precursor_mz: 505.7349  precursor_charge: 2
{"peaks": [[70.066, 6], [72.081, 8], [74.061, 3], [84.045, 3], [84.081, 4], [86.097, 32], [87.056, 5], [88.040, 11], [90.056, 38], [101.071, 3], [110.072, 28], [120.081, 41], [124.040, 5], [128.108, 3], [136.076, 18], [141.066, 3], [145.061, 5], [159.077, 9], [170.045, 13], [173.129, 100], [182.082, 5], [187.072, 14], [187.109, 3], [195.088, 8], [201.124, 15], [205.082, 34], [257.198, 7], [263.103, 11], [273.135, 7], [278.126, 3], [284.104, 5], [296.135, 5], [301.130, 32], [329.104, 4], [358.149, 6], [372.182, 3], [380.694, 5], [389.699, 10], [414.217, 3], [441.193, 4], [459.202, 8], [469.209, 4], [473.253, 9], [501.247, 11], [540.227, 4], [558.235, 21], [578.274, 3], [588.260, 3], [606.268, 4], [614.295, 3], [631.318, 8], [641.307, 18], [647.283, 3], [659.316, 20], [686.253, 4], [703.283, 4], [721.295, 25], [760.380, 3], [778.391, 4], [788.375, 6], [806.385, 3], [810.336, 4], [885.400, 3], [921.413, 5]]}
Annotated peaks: 74.061 = T immonium, 86.097 = L/I immonium, 88.040 = D immonium, 90.056 = y1, 110.072 = H immonium, 120.081 = F immonium, 136.076 = Y immonium, 141.066 = GT-H2O internal, 159.077 = GT internal, 173.129 = a2, 187.072 = y2-H2O, 195.088 = HG internal, 201.124 = b2, 205.082 = y2, 263.103 = FD internal, 273.135 = YH-CO internal, 278.126 = HGT-H2O internal, 296.135 = HGT internal, 301.130 = YH internal, 358.149 = YHG internal, 414.217 = LYH internal, 459.202 = YHGT internal, 473.253 = a4, 501.247 = b4, 631.318 = a6, 641.307 = b6-H2O, 647.283 = y6, 659.316 = b6, 778.391 = a7, 788.375 = b7-H2O, 806.385 = b7, 810.336 = y7, 921.413 = b8
Possible peptides: {"SLYHGTFDA": "confident, 99%"}
Molecular formula: C46H63N11O15
Precursor error: +4.7 ppm
Matched intensity: 74%
Cleavages seen: 6 of 8
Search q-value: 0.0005
From protein: Solute carrier family 25 member 44 (SLC25A44, Q96H78)
Order not shown by the fragments: S1-L2, G5-T6

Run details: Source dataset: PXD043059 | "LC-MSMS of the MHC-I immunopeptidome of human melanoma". The material is from Homo sapiens. The spectra come from peptides that were not subjected to protease digestion. Measured on orbitrap.